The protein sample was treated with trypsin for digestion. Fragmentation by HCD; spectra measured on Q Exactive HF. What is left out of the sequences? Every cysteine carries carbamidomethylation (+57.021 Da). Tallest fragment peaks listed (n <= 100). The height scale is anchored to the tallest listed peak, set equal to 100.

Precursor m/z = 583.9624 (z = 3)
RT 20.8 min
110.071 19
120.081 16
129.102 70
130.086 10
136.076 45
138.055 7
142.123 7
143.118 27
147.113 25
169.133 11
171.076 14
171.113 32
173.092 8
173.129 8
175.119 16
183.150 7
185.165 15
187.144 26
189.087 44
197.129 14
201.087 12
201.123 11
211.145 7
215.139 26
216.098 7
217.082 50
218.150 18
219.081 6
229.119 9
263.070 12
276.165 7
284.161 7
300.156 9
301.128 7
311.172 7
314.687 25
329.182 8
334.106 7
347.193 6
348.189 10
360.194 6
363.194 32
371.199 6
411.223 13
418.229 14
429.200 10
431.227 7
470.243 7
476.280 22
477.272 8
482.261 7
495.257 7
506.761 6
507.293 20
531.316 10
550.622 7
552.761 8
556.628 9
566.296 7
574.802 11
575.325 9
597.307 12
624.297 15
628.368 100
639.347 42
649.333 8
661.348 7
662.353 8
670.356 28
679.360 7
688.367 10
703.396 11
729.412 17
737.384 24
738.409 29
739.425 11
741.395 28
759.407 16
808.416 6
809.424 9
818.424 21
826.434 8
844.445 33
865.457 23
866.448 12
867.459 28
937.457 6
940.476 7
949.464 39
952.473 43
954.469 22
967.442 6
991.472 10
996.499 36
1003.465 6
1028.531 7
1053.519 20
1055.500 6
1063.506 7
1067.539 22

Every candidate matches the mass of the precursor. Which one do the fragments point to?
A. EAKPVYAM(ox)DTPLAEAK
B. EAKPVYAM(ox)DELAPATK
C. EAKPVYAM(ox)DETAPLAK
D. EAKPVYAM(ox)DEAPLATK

A, EAKPVYAM(ox)DTPLAEAK.

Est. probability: 0.99
What each peak is:
| m/z | ion |
|---|---|
| 147.113 | y(1) |
| 218.150 | y(2) |
| 347.193 | y(3) |
| 418.229 | y(4) |
| 531.316 | y(5) |
| 628.368 | y(6) |
| 314.687 | y(6)++ |
| 729.412 | y(7) |
| 844.445 | y(8) |
| 991.472 | y(9) |
| 201.087 | b(2) |
| 329.182 | b(3) |
| 688.367 | b(6) |
| 759.407 | b(7) |
| 129.102 | y(1)-H2O |
| 130.086 | y(1)-NH3 |
| 201.123 | y(2)-NH3 |
| 826.434 | y(8)-H2O |
| 311.172 | b(3)-H2O |
| 507.293 | b(5)-H2O |
| 670.356 | b(6)-H2O |
| 741.395 | b(7)-H2O |
| 371.199 | b(7)-H2O++ |
| 1003.465 | b(9)-H2O |
| 173.092 | a(2) |
| 334.106 | AM(ox)D internal |
| 360.194 | PVY internal |
| 411.223 | PLAE internal |
| 431.227 | PVYA internal |
| 482.261 | PLAEA internal |
| 136.076 | Y immonium |
Probably co-isolated: VAEEVYLSTR, 2+, precursor 583.81. Ions: b(2) 171.113, y(1) 175.119, y(2) 276.165, b(3) 300.156, b(4) 429.200, y(4) 476.280, y(5) 639.347, y(7) 867.459, y(8) 996.499, y(9) 1067.539